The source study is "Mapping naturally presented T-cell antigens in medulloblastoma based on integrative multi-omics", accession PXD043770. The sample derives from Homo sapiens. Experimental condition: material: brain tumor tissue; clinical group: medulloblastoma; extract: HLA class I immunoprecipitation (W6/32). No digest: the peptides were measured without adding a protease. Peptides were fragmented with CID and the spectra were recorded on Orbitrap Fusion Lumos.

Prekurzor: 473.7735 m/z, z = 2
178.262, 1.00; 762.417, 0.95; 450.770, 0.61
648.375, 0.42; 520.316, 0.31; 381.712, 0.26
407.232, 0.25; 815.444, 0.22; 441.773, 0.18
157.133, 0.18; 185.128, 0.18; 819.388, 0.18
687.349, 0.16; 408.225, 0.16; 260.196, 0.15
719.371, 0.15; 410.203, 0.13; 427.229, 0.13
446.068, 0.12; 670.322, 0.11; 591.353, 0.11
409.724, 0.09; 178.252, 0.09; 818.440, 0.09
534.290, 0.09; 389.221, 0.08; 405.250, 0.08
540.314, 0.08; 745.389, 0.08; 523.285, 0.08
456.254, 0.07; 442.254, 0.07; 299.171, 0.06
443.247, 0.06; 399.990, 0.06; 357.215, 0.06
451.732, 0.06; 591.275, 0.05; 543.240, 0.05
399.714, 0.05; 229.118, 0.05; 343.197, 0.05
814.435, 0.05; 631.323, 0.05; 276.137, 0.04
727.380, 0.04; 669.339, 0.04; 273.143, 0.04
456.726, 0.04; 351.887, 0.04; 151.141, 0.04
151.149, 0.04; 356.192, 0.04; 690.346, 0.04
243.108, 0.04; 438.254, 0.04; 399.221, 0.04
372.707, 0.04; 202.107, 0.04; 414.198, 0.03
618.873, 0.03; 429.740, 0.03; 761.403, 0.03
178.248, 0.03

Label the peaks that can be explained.
| m/z | ion |
|---|---|
| 260.196 | y2 +KI |
| 407.232 | y3 +M[Oxidation] |
| 520.316 | y4 +I |
| 591.353 | y5 +A |
| 648.375 | y6 +G |
| 762.417 | y7 +N |
| 381.712 | y7++ |
| 438.254 | y8++ +L |
| 185.128 | b2 +AL |
| 299.171 | b3 +N |
| 356.192 | b4 +G |
| 427.229 | b5 +A |
| 540.314 | b6 +I |
| 687.349 | b7 +M[Oxidation] |
| 815.444 | b8 +K |
| 408.225 | b8++ |
| 389.221 | y3-H2O |
| 745.389 | y7-NH3 |
| 429.740 | y8-NH3++ |
| 410.203 | b5-NH3 |
| 523.285 | b6-NH3 |
| 669.339 | b7-H2O |
| 670.322 | b7-NH3 |
| 399.221 | b8-H2O++ |
| 399.714 | b8-NH3++ |
| 157.133 | a2 |
| 441.773 | parent-CH4SO++ |
| 243.108 | internal NGA |
| 276.137 | internal M[Oxidation]K |

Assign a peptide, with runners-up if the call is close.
{"ALNGAIM[Oxidation]KI": "firm, 99%"}

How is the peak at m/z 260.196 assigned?
The ion observed at m/z 260.196 is y2. It represents the last 2 residues (KI), charge 1+.

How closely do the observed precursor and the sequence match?
Compared with the calculated m/z (473.7731), the error amounts to +0.7 ppm.

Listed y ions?
y2, y3, y4, y5, y6, y7 and y8.